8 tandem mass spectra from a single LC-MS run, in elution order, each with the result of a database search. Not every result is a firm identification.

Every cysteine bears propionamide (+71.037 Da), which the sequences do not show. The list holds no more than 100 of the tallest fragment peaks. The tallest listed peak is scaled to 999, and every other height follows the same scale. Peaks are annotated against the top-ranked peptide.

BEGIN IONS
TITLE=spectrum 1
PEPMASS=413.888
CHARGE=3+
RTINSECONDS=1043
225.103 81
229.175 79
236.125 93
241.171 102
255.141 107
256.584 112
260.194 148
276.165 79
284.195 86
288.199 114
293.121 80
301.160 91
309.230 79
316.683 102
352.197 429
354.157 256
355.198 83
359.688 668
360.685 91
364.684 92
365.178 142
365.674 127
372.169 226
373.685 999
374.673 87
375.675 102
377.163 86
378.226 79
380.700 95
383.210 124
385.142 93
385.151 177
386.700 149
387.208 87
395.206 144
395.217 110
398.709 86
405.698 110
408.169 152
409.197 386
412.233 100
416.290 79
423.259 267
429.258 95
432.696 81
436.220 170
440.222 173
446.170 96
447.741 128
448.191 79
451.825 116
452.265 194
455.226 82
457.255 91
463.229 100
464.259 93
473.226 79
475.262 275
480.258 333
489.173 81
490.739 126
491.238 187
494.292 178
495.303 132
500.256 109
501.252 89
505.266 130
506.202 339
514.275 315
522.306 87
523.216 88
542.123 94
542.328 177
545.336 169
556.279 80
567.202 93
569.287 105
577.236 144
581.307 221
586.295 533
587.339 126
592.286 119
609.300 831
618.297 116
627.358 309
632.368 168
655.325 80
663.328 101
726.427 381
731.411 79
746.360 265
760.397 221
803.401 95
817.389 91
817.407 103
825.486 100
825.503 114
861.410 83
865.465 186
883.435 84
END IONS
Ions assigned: no assignments
Suggested sequence: unassigned

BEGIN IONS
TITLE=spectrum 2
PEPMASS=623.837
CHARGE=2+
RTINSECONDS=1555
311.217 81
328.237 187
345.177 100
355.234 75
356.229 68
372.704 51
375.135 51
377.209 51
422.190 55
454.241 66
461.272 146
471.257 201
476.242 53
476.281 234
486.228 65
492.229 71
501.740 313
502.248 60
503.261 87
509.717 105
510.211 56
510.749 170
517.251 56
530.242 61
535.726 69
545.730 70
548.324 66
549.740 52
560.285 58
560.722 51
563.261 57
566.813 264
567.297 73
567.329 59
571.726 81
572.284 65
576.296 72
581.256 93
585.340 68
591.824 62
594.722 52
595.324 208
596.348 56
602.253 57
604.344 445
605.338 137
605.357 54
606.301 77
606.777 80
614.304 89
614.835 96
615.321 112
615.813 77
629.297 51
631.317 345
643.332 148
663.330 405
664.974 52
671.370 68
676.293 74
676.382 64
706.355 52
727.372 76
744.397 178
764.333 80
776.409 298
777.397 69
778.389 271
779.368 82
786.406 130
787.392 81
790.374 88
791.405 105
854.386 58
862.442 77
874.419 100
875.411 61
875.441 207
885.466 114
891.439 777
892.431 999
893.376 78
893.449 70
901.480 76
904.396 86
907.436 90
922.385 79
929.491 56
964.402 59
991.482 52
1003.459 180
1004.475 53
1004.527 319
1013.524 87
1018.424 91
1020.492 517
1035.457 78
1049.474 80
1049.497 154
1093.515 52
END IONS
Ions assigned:
- 476.28: y4
- 604.34: y6 +GA
- 778.39: y7 +C
- 892.43: y8 +N
- 1020.49: y9 +Q
- 510.75: y9++
- 567.30: y10++ +I
- 355.23: b3 +LIQ
- 874.42: y8-H2O
- 875.41: y8-NH3
- 1003.46: y9-NH3
- 501.74: y9-H2O++
- 614.84: parent-H2O++
- 615.32: parent-NH3++
- 530.24: internal IQNC
Suggested sequence: LIQNCGASTIR
Match confidence: almost certain
Cleavages seen: 6 of 10; Organism: Homo sapiens; Peptide ends: one end was not made by the enzyme

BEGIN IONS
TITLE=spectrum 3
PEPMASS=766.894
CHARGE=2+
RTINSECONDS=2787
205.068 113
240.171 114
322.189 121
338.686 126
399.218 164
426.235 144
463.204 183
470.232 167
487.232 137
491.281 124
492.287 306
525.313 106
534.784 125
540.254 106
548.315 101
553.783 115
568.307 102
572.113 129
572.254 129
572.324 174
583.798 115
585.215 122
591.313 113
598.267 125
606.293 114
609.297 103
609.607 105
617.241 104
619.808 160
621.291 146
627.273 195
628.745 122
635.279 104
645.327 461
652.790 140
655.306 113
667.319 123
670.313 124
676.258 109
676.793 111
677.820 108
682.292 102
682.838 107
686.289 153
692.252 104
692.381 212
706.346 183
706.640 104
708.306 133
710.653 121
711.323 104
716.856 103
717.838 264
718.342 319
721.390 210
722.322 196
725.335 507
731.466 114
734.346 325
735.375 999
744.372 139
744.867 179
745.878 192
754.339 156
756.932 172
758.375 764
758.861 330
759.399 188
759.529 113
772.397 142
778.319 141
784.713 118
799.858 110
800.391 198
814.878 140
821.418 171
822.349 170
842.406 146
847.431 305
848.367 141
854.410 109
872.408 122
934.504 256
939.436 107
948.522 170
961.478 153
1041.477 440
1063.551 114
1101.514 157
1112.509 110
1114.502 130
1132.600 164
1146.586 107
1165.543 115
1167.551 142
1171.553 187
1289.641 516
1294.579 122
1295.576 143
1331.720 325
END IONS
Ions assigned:
- 322.19: y2 +FR
- 492.29: y4 +AV
- 692.38: y6 +AE
- 821.42: y7 +E
- 934.50: y8 +L
- 1063.55: y9 +E
- 1289.64: y11 +PE
- 645.33: y11++
- 470.23: b4
- 1041.48: b9
- 1112.51: b10 +A
- 606.29: b11++ +V
- 758.38: parent-NH3++
Suggested sequence: SRPEELEAEAVFR
Match confidence: almost certain
Cleavages seen: 8 of 12; Peptide ends: one end was not made by the enzyme

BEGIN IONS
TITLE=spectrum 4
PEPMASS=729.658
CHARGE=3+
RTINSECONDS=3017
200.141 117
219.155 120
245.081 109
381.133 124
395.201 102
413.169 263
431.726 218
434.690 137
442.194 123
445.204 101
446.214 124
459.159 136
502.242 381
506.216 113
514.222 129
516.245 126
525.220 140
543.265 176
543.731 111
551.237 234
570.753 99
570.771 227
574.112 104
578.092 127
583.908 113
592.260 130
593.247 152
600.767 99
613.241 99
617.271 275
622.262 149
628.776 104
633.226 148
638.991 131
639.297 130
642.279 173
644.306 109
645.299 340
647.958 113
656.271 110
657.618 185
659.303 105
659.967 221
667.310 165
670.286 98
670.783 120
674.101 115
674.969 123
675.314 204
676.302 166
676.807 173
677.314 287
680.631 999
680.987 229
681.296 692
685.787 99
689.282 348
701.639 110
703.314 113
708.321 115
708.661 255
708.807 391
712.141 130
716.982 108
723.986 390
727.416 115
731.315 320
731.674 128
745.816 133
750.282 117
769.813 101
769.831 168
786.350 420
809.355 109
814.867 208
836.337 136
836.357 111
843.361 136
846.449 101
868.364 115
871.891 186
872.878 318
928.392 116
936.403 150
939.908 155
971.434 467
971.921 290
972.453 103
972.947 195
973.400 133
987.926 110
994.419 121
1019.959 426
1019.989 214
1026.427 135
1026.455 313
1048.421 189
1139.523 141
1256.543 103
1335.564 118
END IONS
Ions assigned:
- 502.24: y4
- 617.27: y5 +N[+0.9840]
- 731.32: y6 +N
- 868.36: y7 +H
- 434.69: y7++
- 1026.46: y9 +SA
- 1139.52: y10 +L
- 676.30: y12++ +PD
- 871.89: y15++ +DEF
- 936.40: y16++ +E
- 971.92: y17++ +A
- 680.63: y18+++ +P
- 445.20: b4
- 689.28: b6 +DE
- 836.34: b7 +F
- 1048.42: b9 +PD
- 843.36: b15++
- 200.14: y2-H2O
- 644.31: y12-CH4SO++
- 667.31: y12-H2O++
- 708.32: parent-CH4SO+++
- 723.99: parent-NH3+++
- 413.17: internal PAED
- 676.81: y12++ 13C
- 708.66: parent-CH4SO+++ 13C
Suggested sequence: FPAEDEFPDLSAHNN[+0.9840]HM[+15.9949]AK
Match confidence: highly likely
Cleavages seen: 12 of 18; Organism: Homo sapiens

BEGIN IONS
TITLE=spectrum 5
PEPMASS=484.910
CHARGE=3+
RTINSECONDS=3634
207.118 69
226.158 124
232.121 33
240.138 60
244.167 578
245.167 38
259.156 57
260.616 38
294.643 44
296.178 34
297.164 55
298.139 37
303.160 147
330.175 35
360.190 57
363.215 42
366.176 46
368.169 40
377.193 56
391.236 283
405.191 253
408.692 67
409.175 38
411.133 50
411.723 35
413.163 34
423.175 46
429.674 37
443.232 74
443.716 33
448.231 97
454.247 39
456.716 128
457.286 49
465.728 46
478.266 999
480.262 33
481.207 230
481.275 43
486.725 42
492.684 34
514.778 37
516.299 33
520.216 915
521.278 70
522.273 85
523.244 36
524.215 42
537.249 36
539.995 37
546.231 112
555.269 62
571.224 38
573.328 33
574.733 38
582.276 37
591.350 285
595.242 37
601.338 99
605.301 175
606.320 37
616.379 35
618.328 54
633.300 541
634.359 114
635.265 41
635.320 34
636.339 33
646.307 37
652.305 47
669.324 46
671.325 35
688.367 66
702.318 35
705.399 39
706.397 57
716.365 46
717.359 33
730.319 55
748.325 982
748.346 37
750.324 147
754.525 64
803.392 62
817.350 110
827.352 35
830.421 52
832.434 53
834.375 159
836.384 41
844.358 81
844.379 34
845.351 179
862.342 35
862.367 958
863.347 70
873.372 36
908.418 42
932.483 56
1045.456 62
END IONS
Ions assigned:
- 244.17: y2 +PK
- 391.24: y3 +F
- 478.27: y4 +S
- 591.35: y5 +I
- 296.18: y5++
- 705.40: y6 +N
- 405.19: b4
- 520.22: b5 +D
- 260.62: b5++
- 633.30: b6 +L
- 748.33: b7 +D
- 862.37: b8 +N
- 226.16: y2-H2O
- 573.33: y5-H2O
- 688.37: y6-NH3
- 803.39: y7-NH3
- 730.32: b7-H2O
- 844.36: b8-H2O
- 845.35: b8-NH3
- 423.18: b8-NH3++
- 1045.46: b10-NH3
- 240.14: a3
- 377.19: a4
- 605.30: a6
- 834.38: a8
- 366.18: internal IHD
- 481.21: internal HDLD
Suggested sequence: N[-17.0265]GIHDLDNISFPK
Match confidence: more likely than not

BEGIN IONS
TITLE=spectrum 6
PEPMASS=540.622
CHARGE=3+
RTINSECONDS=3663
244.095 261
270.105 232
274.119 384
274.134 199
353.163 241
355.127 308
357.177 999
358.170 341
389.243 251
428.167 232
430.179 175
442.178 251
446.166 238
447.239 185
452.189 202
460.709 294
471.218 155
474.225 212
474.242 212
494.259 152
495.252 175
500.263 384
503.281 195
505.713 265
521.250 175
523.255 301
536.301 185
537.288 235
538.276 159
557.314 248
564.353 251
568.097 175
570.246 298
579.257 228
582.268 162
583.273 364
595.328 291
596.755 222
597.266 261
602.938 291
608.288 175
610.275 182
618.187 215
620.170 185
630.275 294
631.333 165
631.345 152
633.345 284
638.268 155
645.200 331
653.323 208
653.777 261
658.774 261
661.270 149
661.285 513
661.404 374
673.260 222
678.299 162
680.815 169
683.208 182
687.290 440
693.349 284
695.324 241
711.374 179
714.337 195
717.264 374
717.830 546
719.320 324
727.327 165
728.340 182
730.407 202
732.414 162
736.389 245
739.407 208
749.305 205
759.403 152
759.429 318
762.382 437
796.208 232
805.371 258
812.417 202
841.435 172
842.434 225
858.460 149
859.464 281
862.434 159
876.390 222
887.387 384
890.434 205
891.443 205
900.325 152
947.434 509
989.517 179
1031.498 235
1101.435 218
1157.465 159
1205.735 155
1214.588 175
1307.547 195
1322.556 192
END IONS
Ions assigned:
- 389.24: y3 +EIK
- 503.28: y4 +N
- 631.35: y5 +Q
- 730.41: y6 +V
- 858.46: y7 +Q
- 494.26: y8++ +E
- 633.35: b6
- 762.38: b7 +E
- 890.43: b8 +Q
- 989.52: b9 +V
- 495.25: b9++
- 680.82: b12++ +QNE
- 841.44: y7-NH3
- 1214.59: b11-NH3
- 862.43: a8
- 891.44: b8 13C
Suggested sequence: N[+0.9840]GLHLPEQVQNEIK
Match confidence: about even

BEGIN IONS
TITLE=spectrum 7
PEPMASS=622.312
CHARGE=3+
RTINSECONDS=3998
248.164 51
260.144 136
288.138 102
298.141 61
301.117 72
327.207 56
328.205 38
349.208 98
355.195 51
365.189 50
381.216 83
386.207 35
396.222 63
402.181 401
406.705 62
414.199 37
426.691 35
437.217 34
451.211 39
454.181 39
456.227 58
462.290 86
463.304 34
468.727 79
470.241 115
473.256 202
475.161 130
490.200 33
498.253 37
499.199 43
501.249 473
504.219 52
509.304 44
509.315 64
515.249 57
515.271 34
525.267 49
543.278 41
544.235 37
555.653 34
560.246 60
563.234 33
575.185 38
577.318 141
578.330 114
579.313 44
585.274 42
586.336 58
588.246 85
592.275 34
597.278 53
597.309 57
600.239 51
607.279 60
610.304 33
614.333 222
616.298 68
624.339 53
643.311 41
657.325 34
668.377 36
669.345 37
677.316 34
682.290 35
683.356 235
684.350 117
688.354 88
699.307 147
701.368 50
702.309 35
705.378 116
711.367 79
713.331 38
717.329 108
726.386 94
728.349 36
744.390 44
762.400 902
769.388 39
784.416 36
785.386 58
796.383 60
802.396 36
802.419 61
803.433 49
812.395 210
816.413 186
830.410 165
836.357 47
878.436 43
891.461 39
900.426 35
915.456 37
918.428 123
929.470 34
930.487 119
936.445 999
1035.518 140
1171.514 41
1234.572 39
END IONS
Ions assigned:
- 248.16: y2 +TK
- 349.21: y3 +T
- 462.29: y4 +I
- 577.32: y5 +D
- 705.38: y6 +Q
- 762.40: y7 +G
- 936.45: y8 +C
- 468.73: y8++
- 1035.52: y9 +V
- 288.14: b2 +CI
- 402.18: b3 +N
- 501.25: b4 +V
- 614.33: b5 +L
- 701.37: b6 +S
- 830.41: b7 +E
- 929.47: b8 +V
- 688.35: y6-NH3
- 744.39: y7-H2O
- 918.43: y8-H2O
- 1234.57: y11-NH3
- 597.31: b5-NH3
- 683.36: b6-H2O
- 812.40: b7-H2O
- 260.14: a2
- 473.26: a4
- 586.34: a5
- 802.42: a7
- 301.12: internal GQD
- 414.20: internal GQDI
- 475.16: internal CGQD
- 490.20: internal SEVC
Suggested sequence: CINVLSEVCGQDITTK
Match confidence: almost certain
Cleavages seen: 13 of 15; Organism: Homo sapiens; Peptide ends: one end was not made by the enzyme

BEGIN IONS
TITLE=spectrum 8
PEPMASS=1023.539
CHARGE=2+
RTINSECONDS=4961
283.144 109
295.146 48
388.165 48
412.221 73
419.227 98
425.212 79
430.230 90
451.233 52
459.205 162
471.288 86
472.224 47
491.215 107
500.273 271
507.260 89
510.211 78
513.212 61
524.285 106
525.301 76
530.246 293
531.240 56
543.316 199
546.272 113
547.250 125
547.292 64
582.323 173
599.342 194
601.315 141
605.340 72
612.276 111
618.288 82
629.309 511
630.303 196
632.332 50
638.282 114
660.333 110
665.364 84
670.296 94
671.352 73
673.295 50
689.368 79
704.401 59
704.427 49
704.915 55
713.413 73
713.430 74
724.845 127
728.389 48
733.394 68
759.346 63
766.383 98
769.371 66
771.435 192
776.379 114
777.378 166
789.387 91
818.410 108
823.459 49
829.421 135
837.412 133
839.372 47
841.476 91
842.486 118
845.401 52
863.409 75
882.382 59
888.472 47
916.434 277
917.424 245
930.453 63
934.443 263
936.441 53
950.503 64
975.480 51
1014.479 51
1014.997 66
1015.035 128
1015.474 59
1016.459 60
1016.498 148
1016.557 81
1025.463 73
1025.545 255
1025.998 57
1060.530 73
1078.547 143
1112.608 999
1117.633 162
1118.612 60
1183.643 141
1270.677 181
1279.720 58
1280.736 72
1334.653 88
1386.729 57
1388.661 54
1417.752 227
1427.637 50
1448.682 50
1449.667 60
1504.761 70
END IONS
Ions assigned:
- 419.23: y4
- 771.44: y8
- 1112.61: y11 +PPF
- 1183.64: y12 +A
- 1270.68: y13 +S
- 1417.75: y14 +F
- 388.17: b3 +NCV
- 459.21: b4 +A
- 530.25: b5 +A
- 629.31: b6 +V
- 776.38: b7 +F
- 863.41: b8 +S
- 934.44: b9 +A
- 513.21: b5-NH3
- 612.28: b6-NH3
- 759.35: b7-NH3
- 845.40: b8-H2O
- 916.43: b9-H2O
- 917.42: b9-NH3
- 1014.48: b10-NH3
- 601.32: a6
- 1015.47: b10-NH3 13C
Suggested sequence: NCVAAVFSAPPFPAAIGSQK
Match confidence: highly likely
Cleavages seen: 9 of 19; Organism: Homo sapiens; Peptide ends: one end was not made by the enzyme

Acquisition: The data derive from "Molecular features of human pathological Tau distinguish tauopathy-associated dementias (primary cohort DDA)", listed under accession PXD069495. The specimen is from Homo sapiens. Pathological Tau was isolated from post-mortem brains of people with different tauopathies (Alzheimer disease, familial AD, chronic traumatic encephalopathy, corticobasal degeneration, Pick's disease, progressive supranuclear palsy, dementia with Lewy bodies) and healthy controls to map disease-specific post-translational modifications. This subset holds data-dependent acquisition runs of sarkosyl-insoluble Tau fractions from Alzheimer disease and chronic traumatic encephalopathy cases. Experimental condition: material: cerebral cortex; clinical group: chronic traumatic encephalopathy; extract: sarkosyl-insoluble fraction. The proteins had been digested by trypsin. Run on timsTOF Pro.